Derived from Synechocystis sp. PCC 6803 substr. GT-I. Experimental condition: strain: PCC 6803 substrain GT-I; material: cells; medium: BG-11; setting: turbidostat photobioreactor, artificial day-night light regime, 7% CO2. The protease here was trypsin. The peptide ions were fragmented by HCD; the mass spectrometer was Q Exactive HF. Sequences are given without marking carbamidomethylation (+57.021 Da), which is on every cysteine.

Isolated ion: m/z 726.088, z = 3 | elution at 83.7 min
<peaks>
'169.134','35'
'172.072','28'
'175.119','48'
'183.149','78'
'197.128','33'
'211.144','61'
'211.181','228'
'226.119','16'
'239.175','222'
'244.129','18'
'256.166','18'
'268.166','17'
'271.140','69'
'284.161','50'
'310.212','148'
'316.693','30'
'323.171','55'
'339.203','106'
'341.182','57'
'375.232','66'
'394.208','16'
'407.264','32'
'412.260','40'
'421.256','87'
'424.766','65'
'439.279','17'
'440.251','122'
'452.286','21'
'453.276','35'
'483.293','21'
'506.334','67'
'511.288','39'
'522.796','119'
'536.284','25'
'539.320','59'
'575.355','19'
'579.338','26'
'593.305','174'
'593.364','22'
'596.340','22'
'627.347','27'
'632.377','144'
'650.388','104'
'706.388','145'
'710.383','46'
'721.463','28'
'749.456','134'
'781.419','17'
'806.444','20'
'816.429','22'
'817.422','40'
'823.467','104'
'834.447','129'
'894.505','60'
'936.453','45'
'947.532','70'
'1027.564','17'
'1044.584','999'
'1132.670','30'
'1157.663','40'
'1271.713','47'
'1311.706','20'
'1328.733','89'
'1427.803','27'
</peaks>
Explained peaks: {"175.12": "y1+ +R", "421.26": "y3+ +FV", "536.28": "y4+ +D", "593.31": "y5+ +G", "706.39": "y6+ +I", "834.45": "y7+ +Q", "947.53": "y8+ +L", "1044.58": "y9+ +P", "522.80": "y9++", "1157.66": "y10+ +L", "579.34": "y10++", "1271.71": "y11+ +N", "1328.73": "y12+ +G", "1427.80": "y13+ +V", "239.18": "b2+ +(+26.02)-VL", "310.21": "b3+ +A", "407.26": "b4+ +P", "506.33": "b5+ +V", "593.36": "b6+ +S", "650.39": "b7+ +G", "749.46": "b8+ +V", "1132.67": "b12+", "817.42": "y7-NH3+", "1027.56": "y9-NH3+", "1311.71": "y12-NH3+", "575.36": "b6-H2O+", "632.38": "b7-H2O+", "211.18": "a2+", "721.46": "a8+", "169.13": "int. PV-CO", "172.07": "int. GN", "183.15": "int. LP-CO", "197.13": "int. PV", "211.14": "int. LP", "226.12": "int. VSG-H2O", "244.13": "int. VSG", "256.17": "int. GVV", "268.17": "int. APV", "271.14": "int. VGN", "284.16": "int. PVS", "339.20": "int. PLQ", "341.18": "int. PVSG", "440.25": "int. PVSGV", "452.29": "int. LPLQ", "539.32": "int. PVSGVV"}
Proposed peptide: (+26.02)-VLAPVSGVVGNLPLQIGDFVR
Confidence in the match: highly likely
Lower-ranked matches: -
Theoretical neutral mass: 2175.2416 Da; Explained intensity: 85%; Cleavages seen: 18 of 20; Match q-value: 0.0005; Species: Synechocystis sp.; Measured neutral mass: 2175.242 Da